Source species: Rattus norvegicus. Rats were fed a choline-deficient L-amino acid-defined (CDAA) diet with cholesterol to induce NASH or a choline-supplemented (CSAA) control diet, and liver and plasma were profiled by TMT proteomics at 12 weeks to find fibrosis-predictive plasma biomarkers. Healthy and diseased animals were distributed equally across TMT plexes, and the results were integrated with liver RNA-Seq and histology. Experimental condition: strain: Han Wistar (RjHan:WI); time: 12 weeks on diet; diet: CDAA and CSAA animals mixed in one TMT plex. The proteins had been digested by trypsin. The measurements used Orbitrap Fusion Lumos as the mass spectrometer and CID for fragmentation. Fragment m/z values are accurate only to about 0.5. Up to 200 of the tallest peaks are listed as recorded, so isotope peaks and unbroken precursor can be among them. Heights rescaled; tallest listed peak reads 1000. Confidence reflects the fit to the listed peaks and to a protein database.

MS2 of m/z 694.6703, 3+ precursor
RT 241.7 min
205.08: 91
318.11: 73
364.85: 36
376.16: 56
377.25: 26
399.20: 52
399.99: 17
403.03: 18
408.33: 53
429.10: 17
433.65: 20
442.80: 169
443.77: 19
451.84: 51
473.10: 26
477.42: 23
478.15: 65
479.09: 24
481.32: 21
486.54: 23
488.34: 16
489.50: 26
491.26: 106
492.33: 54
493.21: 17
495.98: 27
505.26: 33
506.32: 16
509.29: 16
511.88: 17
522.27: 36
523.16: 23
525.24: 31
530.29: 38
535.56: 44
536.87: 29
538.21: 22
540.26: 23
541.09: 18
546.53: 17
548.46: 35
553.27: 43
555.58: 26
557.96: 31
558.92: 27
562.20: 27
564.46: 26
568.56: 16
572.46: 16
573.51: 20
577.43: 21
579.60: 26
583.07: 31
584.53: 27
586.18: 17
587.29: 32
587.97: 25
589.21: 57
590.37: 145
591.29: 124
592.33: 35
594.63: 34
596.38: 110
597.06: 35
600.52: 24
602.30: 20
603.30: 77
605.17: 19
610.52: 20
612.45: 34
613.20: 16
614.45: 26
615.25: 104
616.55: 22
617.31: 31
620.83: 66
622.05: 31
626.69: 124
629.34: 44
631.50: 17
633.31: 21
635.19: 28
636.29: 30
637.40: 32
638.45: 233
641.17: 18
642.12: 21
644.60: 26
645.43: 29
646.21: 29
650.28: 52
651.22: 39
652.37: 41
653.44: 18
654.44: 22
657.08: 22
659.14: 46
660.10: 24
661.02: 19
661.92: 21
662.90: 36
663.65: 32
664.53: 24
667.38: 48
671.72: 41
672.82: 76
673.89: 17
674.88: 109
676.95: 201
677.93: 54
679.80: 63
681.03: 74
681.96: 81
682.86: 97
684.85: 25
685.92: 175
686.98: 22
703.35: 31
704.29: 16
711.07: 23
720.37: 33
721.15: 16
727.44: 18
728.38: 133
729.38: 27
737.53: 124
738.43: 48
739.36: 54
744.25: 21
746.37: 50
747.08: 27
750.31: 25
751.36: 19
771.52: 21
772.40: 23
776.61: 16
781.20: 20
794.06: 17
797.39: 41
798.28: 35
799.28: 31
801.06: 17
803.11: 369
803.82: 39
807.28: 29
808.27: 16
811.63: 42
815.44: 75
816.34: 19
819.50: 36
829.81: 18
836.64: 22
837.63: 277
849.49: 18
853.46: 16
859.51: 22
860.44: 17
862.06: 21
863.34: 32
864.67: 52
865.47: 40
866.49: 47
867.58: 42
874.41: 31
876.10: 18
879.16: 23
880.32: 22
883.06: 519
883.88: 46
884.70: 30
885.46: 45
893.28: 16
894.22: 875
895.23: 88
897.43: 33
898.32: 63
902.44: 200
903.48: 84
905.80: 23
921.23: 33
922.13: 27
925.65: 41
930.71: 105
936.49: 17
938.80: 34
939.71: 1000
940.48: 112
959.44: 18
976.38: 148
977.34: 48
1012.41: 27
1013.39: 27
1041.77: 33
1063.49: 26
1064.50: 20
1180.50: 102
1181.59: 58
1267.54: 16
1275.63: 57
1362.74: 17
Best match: (tmt)-AAEGGLSSPEFSELC(cam)IW (high, 90%)
Modified residues: a TMT 6/10/11-plex tag on the N-terminus and carbamidomethylation on C15
Chemical formula: C90[13C]4H141N20[15N]O30S
Cleavages seen: 10 of 16
Measured neutral mass: 2080.989 Da
Peptide ends: one end was not made by the enzyme
Fragment annotation: y1 at 205.08; y2 at 318.11; b8-H2O++ at 442.80; y3 at 478.15; y3 isotope at 479.09; b9-H2O++ at 491.26; y4 at 591.29; y4 isotope at 592.33; b5 at 615.25; b11++ at 638.45; b12++ at 681.96; y5 at 720.37; b6 at 728.38; b6 isotope at 729.38; b13-H2O++ at 737.53; b14++ at 803.11; y6 at 807.28; y6 isotope at 808.27; b7 at 815.44; b7 isotope at 816.34; b15++ at 883.06; b8 at 902.44; b8 isotope at 903.48; b16-H2O++ at 930.71; b16++ at 939.71; y9 at 1180.50; y9 isotope at 1181.59; y10 at 1267.54; b11 at 1275.63